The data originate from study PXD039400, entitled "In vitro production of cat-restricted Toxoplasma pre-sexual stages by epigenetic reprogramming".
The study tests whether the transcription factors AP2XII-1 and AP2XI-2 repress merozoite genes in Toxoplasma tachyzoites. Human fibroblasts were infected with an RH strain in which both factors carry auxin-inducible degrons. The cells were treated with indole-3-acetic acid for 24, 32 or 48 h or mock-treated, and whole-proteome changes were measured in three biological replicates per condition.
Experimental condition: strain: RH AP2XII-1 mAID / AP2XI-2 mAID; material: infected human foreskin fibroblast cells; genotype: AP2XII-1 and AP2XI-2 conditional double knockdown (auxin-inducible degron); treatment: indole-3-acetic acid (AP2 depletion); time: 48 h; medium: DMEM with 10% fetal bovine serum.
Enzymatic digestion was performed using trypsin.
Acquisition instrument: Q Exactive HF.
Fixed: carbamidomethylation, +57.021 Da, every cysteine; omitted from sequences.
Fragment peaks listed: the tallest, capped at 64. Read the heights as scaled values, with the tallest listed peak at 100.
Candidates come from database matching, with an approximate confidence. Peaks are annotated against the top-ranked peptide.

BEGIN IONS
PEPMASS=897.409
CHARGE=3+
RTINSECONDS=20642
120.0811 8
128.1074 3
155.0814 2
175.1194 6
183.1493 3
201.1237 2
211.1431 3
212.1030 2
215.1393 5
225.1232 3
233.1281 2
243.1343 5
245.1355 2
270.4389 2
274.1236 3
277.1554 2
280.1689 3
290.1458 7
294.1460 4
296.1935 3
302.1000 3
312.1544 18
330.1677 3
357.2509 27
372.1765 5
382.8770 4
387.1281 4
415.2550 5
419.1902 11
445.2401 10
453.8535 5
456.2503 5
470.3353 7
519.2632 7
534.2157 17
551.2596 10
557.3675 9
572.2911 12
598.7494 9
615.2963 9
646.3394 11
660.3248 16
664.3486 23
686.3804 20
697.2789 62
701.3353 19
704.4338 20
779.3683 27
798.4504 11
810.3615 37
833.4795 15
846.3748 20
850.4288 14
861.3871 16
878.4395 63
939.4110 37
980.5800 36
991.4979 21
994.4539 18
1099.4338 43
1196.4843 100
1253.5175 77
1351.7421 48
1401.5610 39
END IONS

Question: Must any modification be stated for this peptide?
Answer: Modifications to report: none.

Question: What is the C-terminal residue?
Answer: Arginine [R].

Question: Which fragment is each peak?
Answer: 175.1194 y1; 290.1458 y2; 419.1902 y3; 534.2157 y4; 697.2789 y5; 810.3615 y6; 939.4110 y7; 1099.4338 y8; 1196.4843 y9; 598.7494 y9++; 1253.5175 y10; 660.3248 b6; 846.3748 b8; 155.0814 internal-GP; 183.1493 internal-PL-CO; 201.1237 internal-LS; 211.1431 internal-PL; 215.1393 internal-LE-CO; 225.1232 internal-LE-H2O; 243.1343 internal-LE; 274.1236 internal-LC; 277.1554 internal-LY; 120.0811 imm. F

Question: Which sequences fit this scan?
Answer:
  AALCMLEGPLSFFGPCELYDEDR (0.99)

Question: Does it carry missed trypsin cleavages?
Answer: No, none.